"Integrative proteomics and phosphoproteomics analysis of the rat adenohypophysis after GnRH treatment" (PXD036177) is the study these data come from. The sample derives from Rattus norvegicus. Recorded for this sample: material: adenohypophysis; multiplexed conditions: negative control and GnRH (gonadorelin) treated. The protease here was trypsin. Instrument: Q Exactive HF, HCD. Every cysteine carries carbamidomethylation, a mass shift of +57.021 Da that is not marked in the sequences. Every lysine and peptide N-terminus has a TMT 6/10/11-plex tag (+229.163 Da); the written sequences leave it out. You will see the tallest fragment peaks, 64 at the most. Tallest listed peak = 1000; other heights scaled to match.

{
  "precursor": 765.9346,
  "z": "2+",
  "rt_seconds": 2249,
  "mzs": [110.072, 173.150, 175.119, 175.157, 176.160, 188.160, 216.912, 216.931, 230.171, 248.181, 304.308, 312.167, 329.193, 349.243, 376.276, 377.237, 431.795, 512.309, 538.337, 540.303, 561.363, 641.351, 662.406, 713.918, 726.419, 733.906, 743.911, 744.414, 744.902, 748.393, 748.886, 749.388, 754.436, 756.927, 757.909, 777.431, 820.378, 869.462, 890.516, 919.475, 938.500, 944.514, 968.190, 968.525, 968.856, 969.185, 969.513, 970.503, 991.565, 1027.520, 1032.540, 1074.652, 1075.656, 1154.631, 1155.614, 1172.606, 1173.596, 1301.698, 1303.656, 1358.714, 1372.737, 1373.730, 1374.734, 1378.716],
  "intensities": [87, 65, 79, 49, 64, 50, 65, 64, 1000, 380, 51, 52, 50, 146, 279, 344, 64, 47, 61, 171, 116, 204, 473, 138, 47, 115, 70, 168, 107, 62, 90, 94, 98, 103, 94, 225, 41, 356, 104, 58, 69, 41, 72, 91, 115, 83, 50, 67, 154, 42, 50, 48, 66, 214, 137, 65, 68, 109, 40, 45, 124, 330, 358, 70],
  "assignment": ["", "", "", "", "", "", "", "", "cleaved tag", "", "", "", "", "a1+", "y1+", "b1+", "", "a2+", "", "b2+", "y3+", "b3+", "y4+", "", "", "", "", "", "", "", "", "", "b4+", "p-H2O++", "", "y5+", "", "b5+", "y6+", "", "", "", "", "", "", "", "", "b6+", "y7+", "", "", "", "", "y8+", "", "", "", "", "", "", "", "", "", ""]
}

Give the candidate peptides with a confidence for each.
FYTIDTGQK
ID confidence: 99%

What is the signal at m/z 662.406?
m/z 662.406 = y4+; the last 4 residues (TGQK), charge 1+.

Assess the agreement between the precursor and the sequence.
Referenced to the computed m/z of 765.9320, the error is +3.3 ppm.